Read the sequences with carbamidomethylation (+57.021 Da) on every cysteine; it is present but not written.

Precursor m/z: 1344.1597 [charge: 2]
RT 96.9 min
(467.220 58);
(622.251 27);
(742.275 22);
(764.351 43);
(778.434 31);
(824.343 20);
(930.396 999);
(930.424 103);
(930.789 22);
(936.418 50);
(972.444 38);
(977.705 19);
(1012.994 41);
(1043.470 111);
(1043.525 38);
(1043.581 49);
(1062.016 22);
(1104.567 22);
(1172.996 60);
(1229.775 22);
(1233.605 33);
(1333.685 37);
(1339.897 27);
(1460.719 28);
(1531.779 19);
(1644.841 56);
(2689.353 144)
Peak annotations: y6+ = 622.251 | y9+ +PPN = 930.396 | y10+ +L = 1043.470 | b10+ = 1104.567 | b11+ +E = 1233.605 | b13+ +NI = 1460.719 | b14+ +A = 1531.779 | b15+ +I = 1644.841
Proposed sequence: QFSLDTGILEENIAILPPNGECSVA, 90%
Modifications: only the fixed ones
Calculated monoisotopic mass: 2686.3160 Da
Precursor error: -4.1 ppm
Explained intensity: 60%
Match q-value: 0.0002
Stretches of unproven order: Q1-E10, N12-I13, P17-N19, G20-A25

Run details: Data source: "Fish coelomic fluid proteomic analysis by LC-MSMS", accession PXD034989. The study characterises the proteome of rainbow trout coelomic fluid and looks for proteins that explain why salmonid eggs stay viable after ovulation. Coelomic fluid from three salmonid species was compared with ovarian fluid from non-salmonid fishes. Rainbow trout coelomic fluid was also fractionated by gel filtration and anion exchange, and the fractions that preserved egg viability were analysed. Enzyme used for proteolysis: trypsin. Acquisition was done on timsTOF Pro.